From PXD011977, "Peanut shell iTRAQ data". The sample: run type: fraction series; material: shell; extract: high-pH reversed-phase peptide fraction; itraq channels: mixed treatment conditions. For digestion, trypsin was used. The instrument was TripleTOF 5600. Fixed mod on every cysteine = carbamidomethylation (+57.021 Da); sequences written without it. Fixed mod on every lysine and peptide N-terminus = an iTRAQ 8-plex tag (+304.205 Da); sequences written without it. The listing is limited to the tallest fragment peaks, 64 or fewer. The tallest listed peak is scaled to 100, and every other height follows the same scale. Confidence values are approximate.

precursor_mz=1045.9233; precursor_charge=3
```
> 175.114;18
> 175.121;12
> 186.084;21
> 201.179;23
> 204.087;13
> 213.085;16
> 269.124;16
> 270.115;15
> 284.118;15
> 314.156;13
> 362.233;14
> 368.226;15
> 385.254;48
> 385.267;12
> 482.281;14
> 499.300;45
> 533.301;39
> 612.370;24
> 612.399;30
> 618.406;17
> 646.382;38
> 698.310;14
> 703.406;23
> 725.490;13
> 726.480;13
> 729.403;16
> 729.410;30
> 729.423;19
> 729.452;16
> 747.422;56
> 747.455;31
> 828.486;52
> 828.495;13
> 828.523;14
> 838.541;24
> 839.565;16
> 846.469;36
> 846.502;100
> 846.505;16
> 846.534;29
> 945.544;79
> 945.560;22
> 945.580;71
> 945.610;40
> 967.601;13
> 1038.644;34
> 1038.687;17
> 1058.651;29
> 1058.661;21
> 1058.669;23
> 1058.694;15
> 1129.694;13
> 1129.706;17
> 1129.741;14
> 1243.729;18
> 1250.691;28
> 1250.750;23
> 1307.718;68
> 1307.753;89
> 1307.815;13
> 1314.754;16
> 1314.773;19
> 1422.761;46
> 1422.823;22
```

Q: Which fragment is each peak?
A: y1+ at 175.121; y3+ at 385.254; y4+ at 499.300; y7+ at 838.541; y8+ at 967.601; y9+ at 1038.644; y11+ at 1250.691; y12+ at 1307.718; y13+ at 1422.761; b1+ at 362.233; b3+ at 533.301; b4+ at 646.382; b5+ at 747.422; b6+ at 846.502; b7+ at 945.560; b8+ at 1058.651; b9+ at 1129.694; b10+ at 1243.729; b11+ at 1314.773; y3-NH3+ at 368.226; y4-NH3+ at 482.281; b5-H2O+ at 729.423; b6-H2O+ at 828.486; int(PD) at 213.085

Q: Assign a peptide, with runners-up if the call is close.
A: GGNITVVLANAGQTLDGPDAELILNPLR
Assignment confidence: 0.99